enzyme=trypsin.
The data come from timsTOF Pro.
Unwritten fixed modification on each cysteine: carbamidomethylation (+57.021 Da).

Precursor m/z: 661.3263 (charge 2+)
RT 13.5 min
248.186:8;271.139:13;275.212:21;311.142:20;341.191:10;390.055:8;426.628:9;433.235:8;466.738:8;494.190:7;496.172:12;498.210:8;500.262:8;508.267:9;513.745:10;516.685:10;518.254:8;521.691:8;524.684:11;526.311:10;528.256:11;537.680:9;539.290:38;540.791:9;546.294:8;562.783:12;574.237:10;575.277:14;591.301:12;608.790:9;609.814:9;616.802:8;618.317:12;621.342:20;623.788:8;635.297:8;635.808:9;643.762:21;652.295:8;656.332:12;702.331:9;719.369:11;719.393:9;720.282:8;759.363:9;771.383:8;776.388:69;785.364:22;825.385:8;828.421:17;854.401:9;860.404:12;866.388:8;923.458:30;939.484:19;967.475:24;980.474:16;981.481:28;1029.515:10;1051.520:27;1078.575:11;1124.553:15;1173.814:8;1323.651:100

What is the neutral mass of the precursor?
Subtract 1.00728 from the m/z and multiply the result by 2: 1320.638 Da.

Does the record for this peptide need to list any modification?
None to report.

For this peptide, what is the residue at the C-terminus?
K (lysine).

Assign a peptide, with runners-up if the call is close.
{"AQAAGFGTNANATK": "99%"}

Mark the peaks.
b3 = 271.139; y4 = 433.235; b6-H2O = 528.256; y13-H2O(2+) = 616.802; y6 = 618.317; y7-NH3 = 702.331; y7 = 719.369; y8-NH3 = 759.363; y8 = 776.388; y9 = 923.458; y10 = 980.474; y11 = 1051.520

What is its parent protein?
calpain-2 (LOC113065139, A0A6P6M6E5, Carassius auratus), residues 13 to 26 (other genes whose proteins hold it: 55).

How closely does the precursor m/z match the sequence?
Calculated m/z: 661.3284; error: -3.2 ppm.

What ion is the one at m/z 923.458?
The ion at m/z 923.458 is y9, corresponding to the last 9 residues (FGTNANATK), charge 1+.